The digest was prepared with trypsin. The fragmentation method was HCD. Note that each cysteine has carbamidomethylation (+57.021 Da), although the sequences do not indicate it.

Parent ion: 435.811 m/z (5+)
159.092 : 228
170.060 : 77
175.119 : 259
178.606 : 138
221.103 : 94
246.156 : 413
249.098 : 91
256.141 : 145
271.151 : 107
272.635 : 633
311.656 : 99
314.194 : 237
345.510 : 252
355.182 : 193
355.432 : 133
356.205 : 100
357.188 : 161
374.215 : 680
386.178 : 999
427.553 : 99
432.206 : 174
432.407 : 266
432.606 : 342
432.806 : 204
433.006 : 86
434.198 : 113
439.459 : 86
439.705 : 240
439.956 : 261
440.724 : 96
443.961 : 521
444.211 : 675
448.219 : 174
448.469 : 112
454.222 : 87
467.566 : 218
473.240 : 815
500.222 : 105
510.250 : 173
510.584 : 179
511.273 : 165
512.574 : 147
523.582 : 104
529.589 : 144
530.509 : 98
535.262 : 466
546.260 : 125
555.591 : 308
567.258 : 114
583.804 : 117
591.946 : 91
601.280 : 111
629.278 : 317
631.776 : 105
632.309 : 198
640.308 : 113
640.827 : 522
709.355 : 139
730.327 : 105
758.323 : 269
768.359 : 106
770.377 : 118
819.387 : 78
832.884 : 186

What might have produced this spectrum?
GGRDWGEHNQRLEEHQAR
Certainty: 0.99
Not ruled out: n/a

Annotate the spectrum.
ion	m/z
Imm-W	159.092
y1	175.119
y2	246.156
y4^2	256.141
b3	271.151
y5-18^2	311.656
y3-18	356.205
y3-17	357.188
y3	374.215
b4	386.178
y10^3	427.553
parent-18^5	432.206
parent-17^5	432.407
parent-17^5 13C	432.606
parent-17^5 13C2	432.806
parent-17^5 13C3	433.006
y11^3	473.240
y4	511.273
b13^3	512.574
y13^3	535.262
b14^3	555.591
y9^2	583.804
b15^3	601.280
b6	629.278
y10-17^2	632.309
y10^2	640.827
y11^2	709.355
a7	730.327
b7	758.323
b13^2	768.359
b14^2	832.884